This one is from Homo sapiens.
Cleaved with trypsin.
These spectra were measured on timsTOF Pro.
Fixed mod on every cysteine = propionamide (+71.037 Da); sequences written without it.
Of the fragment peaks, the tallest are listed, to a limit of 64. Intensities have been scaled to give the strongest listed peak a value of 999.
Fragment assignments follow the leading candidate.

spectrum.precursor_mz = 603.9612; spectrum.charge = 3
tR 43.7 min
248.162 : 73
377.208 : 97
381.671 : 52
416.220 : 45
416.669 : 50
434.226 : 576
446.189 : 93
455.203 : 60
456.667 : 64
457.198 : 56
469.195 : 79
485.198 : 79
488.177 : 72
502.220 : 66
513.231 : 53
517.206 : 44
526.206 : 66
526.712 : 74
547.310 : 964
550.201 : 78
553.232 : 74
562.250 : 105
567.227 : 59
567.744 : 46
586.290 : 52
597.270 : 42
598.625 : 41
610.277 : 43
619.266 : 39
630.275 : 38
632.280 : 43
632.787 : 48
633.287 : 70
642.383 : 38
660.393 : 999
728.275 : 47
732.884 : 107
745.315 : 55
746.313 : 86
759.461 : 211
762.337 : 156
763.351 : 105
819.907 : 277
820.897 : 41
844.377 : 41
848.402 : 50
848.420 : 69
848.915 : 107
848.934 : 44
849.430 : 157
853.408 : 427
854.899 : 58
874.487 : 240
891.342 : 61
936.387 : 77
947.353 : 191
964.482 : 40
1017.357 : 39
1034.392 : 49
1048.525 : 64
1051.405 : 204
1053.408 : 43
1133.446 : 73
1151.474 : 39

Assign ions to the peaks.
248.162 = y(2); 377.208 = y(3); 381.671 = b(6)(2+); 416.220 = y(4)-H2O; 434.226 = y(4); 485.198 = b(4)-NH3; 502.220 = b(4); 517.206 = b(8)-H2O(2+); 526.206 = b(8)(2+); 526.712 = b(8)(2+) 13C; 547.310 = y(5); 550.201 = int PYCD; 567.227 = b(9)-NH3(2+); 632.280 = b(10)(2+); 632.787 = b(10)(2+) 13C; 633.287 = b(10)(2+) 13C2; 642.383 = y(6)-H2O; 660.393 = y(6); 732.884 = y(12)(2+); 745.315 = b(6)-NH3; 759.461 = y(7); 762.337 = b(6); 819.907 = y(13)(2+); 848.420 = y(14)(2+); 848.915 = y(14)(2+) 13C; 874.487 = y(8); 936.387 = b(7); 1034.392 = b(8)-NH3; 1048.525 = y(9); 1051.405 = b(8); 1133.446 = b(9)-NH3

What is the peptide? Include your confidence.
NGCRPYCDVLIGETK [99%]

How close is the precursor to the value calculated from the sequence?
The calculated m/z comes out at 603.9589, for an error of +3.8 ppm.

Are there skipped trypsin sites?
None.

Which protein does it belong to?
Auxilin (DNAJC6, O75061), residues 249 to 263.